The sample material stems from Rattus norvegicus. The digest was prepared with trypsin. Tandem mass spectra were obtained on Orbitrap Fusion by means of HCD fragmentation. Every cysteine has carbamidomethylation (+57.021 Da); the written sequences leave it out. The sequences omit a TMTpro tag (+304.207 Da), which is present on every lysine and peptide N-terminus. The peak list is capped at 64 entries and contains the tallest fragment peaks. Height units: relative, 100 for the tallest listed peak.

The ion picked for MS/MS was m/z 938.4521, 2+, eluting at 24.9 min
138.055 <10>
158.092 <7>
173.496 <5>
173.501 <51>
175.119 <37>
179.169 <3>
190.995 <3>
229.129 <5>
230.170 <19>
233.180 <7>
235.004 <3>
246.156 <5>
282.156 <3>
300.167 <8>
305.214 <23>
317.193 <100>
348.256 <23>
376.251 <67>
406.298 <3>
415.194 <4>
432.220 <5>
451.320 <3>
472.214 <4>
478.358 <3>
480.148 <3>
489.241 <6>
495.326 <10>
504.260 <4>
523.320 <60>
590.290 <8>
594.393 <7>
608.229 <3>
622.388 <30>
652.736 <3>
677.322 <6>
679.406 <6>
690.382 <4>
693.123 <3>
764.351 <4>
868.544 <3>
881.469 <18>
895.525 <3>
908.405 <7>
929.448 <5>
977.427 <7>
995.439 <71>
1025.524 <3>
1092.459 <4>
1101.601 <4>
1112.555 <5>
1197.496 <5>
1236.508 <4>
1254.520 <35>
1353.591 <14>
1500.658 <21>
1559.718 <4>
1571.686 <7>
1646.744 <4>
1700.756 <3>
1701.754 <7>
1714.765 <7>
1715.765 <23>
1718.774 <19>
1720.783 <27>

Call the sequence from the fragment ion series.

The 2+ precursor ion, m/z 938.4521, has neutral mass 1874.890 Da.

y-ion series, C-terminus onward, starting at 19.018 (water plus a proton):
y1 175.119: +156.101 = R
y2 246.156: +71.037 = A
y3 317.193: +71.037 = A
y4 432.220: +115.027 = D
y5 489.241: +57.021 = G
y6 590.290: +101.049 = T
y7 677.322: +87.032 = S
y8 764.351: +87.029 = S
y10 908.405: +144.054 = a gap that fits G + S (order open)
y11 995.439: +87.034 = S
y13 1197.496: +202.057 = a gap that fits D + S (order open)
y14 1254.520: +57.024 = G
y15 1353.591: +99.071 = V
y16 1500.658: +147.067 = F
Beyond the last y ion, up to the whole peptide (MH+): 375.24 = A with the terminal +304.21

From a start of one proton (1.007), the b ions read from the N-terminal end:
b1 376.251: +375.244 = A with the terminal +304.21
b2 523.320: +147.069 = F
b3 622.388: +99.068 = V
b4 679.406: +57.018 = G
b6 881.469: +202.063 = a gap that fits A + M, or D + S (order open)
b8 1025.524: +144.055 = a gap that fits G + S (order open)
b9 1112.555: +87.031 = S
b 1559.718: +447.163 = an open gap
Delta (MH+ - H2O - last b): 298.17 = an open gap

Between the cleavages of b 1025.524 and y 908.405, by the precursor mass: 57.02 = G

Partial sequence: AFVG{202.063}SGSSSTGDAAR.

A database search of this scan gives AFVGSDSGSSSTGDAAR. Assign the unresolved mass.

SD weighs 202.059, for the gap of 202.063.
Peptide mass: 1874.893 Da (calculated).

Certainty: very strong
Ions assigned:
* 175.119 = y1+
* 246.156 = y2+
* 317.193 = y3+
* 432.220 = y4+
* 489.241 = y5+
* 590.290 = y6+
* 677.322 = y7+
* 764.351 = y8+
* 908.405 = y10+
* 995.439 = y11+
* 1197.496 = y13+
* 1254.520 = y14+
* 1353.591 = y15+
* 1500.658 = y16+
* 376.251 = b1+
* 523.320 = b2+
* 622.388 = b3+
* 679.406 = b4+
* 881.469 = b6+
* 1025.524 = b8+
* 1112.555 = b9+
* 1559.718 = b14+
* 158.092 = y1-NH3+
* 229.129 = y2-NH3+
* 300.167 = y3-NH3+
* 415.194 = y4-NH3+
* 472.214 = y5-NH3+
* 977.427 = y11-H2O+
* 1092.459 = y12-H2O+
* 1236.508 = y14-H2O+
* 348.256 = a1+
* 495.326 = a2+
* 594.393 = a3+
* 929.448 = precursor-H2O++
* 305.214 = tag ion